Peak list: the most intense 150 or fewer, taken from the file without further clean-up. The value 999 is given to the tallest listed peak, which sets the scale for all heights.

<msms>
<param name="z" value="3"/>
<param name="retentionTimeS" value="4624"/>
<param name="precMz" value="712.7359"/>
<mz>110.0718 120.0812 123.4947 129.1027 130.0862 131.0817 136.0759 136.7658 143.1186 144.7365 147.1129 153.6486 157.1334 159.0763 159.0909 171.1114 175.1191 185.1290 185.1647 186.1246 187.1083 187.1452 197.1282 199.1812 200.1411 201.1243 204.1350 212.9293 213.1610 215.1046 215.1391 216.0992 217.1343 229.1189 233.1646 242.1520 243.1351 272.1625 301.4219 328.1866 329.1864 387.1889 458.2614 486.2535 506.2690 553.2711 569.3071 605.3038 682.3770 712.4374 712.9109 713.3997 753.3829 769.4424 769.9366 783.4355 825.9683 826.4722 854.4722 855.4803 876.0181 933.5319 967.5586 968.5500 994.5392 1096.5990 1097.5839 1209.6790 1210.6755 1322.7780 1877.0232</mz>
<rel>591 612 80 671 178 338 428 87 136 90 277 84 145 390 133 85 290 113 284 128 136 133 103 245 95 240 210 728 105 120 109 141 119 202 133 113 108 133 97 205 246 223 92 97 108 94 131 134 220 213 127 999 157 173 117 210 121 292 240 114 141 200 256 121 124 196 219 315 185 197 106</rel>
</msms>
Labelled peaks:
147.11 → y1 +K
204.14 → y2 +G
569.31 → y5 +HDI
682.38 → y6 +L
783.44 → y7 +T
854.47 → y8 +A
967.56 → y9 +L
1096.60 → y10 +E
1209.68 → y11 +L
1322.78 → y12 +L
769.44 → y14++ +SQ
825.97 → y15++ +L
159.08 → b2 +SA
272.16 → b3 +L
387.19 → b4 +D
486.25 → b5 +V
129.10 → y1-H2O
130.09 → y1-NH3
186.12 → y2-H2O
187.11 → y2-NH3
131.08 → a2
458.26 → a5
328.19 → internal-LDV
110.07 → imm(H)
855.48 → y8 M+1
1210.68 → y11 M+1
Possible peptides:
- SALDVLSQLLELATLHDIGK	0.99
Modified residues: none
Bonds covered: 15 of 19
Protein match: Huntingtin (htt, A0A8M3AIT6)
Location: 1306-1325
Observed mass: 2135.186 Da

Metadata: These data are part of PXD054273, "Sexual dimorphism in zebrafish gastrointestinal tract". Sample origin: Danio rerio. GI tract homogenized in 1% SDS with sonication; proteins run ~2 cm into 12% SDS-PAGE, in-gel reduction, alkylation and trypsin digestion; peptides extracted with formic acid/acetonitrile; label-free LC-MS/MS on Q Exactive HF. Cleavage enzyme: trypsin. For these measurements the instrument was Q Exactive HF and fragmentation was done by HCD.